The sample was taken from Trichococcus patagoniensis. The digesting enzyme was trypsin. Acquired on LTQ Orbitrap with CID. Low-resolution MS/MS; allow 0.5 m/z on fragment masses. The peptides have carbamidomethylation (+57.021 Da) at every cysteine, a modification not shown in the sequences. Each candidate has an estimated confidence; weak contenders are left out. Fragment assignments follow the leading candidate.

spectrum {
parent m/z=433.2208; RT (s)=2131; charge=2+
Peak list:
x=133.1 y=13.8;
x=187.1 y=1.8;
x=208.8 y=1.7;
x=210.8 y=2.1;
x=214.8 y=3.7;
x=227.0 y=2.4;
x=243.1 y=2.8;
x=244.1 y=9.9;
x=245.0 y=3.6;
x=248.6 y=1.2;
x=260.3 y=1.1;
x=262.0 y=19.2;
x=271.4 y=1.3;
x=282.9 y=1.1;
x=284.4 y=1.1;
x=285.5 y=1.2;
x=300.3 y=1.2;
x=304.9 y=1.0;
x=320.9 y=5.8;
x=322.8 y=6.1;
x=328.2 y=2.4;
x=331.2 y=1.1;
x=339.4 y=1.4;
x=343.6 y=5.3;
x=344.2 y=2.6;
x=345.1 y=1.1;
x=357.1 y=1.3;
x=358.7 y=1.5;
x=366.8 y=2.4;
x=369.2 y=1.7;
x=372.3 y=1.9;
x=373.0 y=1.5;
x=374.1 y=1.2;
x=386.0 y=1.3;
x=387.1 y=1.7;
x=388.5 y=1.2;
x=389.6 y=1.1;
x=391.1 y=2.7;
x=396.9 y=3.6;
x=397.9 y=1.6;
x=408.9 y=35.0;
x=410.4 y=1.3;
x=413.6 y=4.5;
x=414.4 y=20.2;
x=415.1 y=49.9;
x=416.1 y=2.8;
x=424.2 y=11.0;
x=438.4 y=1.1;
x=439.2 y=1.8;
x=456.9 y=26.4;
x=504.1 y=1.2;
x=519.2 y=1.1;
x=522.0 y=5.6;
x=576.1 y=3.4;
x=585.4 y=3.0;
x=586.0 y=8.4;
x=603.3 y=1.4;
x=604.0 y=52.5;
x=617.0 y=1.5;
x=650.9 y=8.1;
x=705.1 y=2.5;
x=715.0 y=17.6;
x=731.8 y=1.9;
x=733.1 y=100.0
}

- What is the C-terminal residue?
  Residue: asparagine (N).

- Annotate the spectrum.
  b2 = 214.8, y2 = 262.0, y3 = 408.9, precursor-H2O++ = 424.2, b4 = 456.9, y4 = 522.0, a5 = 576.1, b5-H2O = 586.0, b5 = 604.0, y5 = 650.9, a6 = 705.1, b6-H2O = 715.0, b6 = 733.1

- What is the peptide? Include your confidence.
  TIELFEN (prob. 0.98)

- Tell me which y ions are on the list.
  y2, y3, y4 and y5.

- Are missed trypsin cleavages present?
  No.